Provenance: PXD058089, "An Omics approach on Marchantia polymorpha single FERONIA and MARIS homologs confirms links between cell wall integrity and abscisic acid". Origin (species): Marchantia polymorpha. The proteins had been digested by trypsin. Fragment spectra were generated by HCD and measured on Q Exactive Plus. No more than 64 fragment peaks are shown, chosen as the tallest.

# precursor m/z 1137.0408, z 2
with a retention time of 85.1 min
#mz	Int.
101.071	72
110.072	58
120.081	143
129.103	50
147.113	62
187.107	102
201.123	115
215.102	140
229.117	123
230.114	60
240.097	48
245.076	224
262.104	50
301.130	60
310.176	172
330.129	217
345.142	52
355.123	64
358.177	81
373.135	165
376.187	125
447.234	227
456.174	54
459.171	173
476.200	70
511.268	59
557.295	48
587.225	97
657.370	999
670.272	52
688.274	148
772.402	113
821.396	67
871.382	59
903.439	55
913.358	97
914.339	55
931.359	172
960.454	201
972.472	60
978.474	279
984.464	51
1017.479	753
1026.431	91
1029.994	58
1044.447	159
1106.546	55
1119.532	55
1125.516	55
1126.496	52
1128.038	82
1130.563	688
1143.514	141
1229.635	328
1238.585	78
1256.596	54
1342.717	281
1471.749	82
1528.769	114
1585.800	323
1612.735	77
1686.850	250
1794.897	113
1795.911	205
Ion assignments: {"147.113": "y1", "310.176": "y2", "447.234": "y3", "657.370": "y5", "772.402": "y6", "903.439": "y7", "960.454": "y8", "1017.479": "y9", "1130.563": "y10", "1229.635": "y11", "1342.717": "y12", "1471.749": "y13", "1528.769": "y14", "1585.800": "y15", "1686.850": "y16", "972.472": "y18²⁺", "1029.994": "y19²⁺", "215.102": "b2", "330.129": "b3", "459.171": "b4", "587.225": "b5", "688.274": "b6", "931.359": "b9", "1044.447": "b10", "1143.514": "b11", "1256.596": "b12", "129.103": "y1-H2O", "670.272": "b6-H2O", "913.358": "b9-H2O", "914.339": "b9-NH3", "1026.431": "b10-H2O", "1126.496": "b11-NH3", "1238.585": "b12-H2O", "187.107": "a2", "1128.038": "parent-H2O²⁺", "230.114": "internal QT", "245.076": "internal DE", "301.130": "internal HY", "345.142": "internal TGGE", "355.123": "internal DEQ-H2O", "373.135": "internal DEQ", "511.268": "internal PLHY", "101.071": "Q immonium", "110.072": "H immonium"}
Ranked matches:
#1 DVDEQTGGELVLGGMDPLHYK, 0.99
Modifications: none
Formula: C98H153N25O35S
Calculated monoisotopic mass: 2272.0682 Da
Precursor error: -0.5 ppm
Share of listed intensity explained: 80%
Backbone bonds with an ion: 18 of 20
Order not fixed by the main ion series: D1-V2, P17-L18